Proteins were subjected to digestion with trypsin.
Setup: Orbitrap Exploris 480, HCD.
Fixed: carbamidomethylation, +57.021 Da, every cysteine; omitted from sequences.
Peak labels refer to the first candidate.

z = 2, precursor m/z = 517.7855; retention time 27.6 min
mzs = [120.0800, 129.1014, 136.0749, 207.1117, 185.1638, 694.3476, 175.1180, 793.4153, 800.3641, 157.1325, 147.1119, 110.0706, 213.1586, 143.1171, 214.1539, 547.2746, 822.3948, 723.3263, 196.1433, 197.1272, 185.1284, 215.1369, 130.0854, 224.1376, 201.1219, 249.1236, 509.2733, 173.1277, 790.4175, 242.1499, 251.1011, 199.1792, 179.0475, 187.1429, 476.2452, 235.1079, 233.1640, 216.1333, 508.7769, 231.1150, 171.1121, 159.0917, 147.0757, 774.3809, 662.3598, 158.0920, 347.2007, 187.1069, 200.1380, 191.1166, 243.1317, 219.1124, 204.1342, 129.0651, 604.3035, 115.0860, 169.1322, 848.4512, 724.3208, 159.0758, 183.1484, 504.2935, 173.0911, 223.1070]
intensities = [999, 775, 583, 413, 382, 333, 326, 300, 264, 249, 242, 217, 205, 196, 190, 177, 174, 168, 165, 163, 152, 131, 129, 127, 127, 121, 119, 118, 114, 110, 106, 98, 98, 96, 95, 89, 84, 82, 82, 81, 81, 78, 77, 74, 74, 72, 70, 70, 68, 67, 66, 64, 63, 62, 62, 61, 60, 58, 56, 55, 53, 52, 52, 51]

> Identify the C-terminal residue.
R (arginine).

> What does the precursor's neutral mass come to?
1033.556 Da, where the mass equals 2 times (m/z − 1.00728).

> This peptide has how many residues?
9 residues in total.

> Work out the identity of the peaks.
175.1180 y1 | 347.2007 y3 | 476.2452 y4 | 547.2746 y5 | 694.3476 y6 | 793.4153 y7 | 242.1499 b2 | 158.0920 y1-NH3 | 224.1376 b2-H2O | 214.1539 a2 | 508.7769 parent-H2O++ | 509.2733 parent-NH3++ | 120.0800 immonium F

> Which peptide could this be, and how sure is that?
QLVFAEATR
Probability correct: 99%

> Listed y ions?
y1, y3, y4, y5, y6 and y7.

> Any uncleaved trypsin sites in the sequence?
The peptide contains none.